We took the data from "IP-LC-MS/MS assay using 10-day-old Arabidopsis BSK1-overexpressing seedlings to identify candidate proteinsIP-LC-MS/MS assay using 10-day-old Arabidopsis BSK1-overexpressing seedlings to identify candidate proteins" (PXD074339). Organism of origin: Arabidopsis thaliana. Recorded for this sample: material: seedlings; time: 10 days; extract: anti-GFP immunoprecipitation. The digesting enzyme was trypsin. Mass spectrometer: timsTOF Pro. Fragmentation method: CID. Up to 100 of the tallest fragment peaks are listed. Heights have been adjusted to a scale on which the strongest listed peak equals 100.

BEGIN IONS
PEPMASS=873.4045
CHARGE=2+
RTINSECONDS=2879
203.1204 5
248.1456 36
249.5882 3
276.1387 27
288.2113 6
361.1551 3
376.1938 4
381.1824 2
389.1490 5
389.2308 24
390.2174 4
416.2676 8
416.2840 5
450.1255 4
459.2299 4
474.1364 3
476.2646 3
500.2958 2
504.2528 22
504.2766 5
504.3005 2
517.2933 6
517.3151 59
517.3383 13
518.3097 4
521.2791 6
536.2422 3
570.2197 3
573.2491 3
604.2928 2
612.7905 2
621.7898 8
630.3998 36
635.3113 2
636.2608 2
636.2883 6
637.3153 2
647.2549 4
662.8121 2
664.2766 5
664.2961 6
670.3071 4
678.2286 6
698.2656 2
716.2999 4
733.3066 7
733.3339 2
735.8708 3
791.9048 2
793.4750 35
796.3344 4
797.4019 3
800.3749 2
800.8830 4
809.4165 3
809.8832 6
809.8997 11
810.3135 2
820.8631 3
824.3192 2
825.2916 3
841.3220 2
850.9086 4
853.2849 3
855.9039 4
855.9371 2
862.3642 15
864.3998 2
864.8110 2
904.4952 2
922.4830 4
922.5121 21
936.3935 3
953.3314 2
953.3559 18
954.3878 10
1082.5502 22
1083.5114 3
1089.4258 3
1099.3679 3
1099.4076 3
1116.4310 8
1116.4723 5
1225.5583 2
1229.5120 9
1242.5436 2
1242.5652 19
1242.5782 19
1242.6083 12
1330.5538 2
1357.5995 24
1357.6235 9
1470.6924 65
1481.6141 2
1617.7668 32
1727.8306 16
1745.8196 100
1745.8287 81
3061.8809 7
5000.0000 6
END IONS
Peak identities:
m/z 288.21: y2
m/z 416.27: y3
m/z 517.32: y4
m/z 630.40: y5
m/z 793.48: y6
m/z 922.51: y7
m/z 1082.55: y8
m/z 1242.57: y9
m/z 621.79: y9^2+
m/z 1357.60: y10
m/z 1470.69: y11
m/z 1617.77: y12
m/z 276.14: b2
m/z 389.23: b3
m/z 504.25: b4
m/z 664.28: b5
m/z 824.32: b6
m/z 953.36: b7
m/z 1116.43: b8
m/z 1229.51: b9
m/z 1330.55: b10
m/z 500.30: y4-NH3
m/z 904.50: y7-H2O
m/z 1225.56: y9-NH3
m/z 612.79: y9-H2O^2+
m/z 670.31: y10-H2O^2+
m/z 800.37: y12-H2O^2+
m/z 800.88: y12-NH3^2+
m/z 248.15: a2
m/z 636.29: a5
m/z 864.40: p-H2O^2+
m/z 1745.82: p
m/z 376.19: int(FLD)
Peptide call: [Carbamidomethyl]-AFLDC[Carbamidomethyl]C[Carbamidomethyl]EYITQLR (high, 85%)
Mass error: +1.8 ppm
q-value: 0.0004
Source protein: Complement C3 (C3, Q2UVX4)
Precursor neutral mass: 1744.794 Da